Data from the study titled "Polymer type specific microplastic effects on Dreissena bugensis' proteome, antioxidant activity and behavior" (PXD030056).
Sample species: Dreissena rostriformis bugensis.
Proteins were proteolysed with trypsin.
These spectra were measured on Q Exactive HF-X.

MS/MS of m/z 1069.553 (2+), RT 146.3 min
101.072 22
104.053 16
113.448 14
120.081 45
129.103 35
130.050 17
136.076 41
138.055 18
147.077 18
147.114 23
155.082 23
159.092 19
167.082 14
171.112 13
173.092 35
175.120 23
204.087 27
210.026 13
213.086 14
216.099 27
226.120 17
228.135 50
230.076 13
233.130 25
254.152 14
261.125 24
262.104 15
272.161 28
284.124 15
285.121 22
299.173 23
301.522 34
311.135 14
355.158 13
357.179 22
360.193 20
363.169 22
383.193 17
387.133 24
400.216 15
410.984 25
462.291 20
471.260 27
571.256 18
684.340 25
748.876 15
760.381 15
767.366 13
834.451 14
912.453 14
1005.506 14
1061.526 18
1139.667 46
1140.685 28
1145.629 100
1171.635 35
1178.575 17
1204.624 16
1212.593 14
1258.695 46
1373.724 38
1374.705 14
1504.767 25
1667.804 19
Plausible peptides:
- TAVQAYMDLPDVC(cam)VITTLK (very strong, 99%)
Modifications: carbamidomethylation on C13
Chemical formula: C94H156N22O30S2
Backbone bonds with an ion: 10 of 18
Protein match: Endonuclease/exonuclease/phosphatase domain-containing protein (DPMN_046475, A0A9D4D6V4)
Precursor neutral mass: 2137.091 Da
Residues the ladder does not order: T1-A2, P10-I15, T16-L18
Fragment matches: immonium Q at 101.072; immonium M at 104.053; y1-H2O at 129.103; immonium Y at 136.076; y1 at 147.114; b2-H2O at 155.082; b2 at 173.092; b3-H2O at 254.152; b3 at 272.161; AVQ internal at 299.173; QAY internal at 363.169; b4-NH3 at 383.193; b4 at 400.216; y4 at 462.291; b5 at 471.260; PDVC(cam)V internal at 571.256; PDVC(cam)VI internal at 684.340; y10 at 1145.629; y11 at 1258.695; y12 at 1373.724; y13 at 1504.767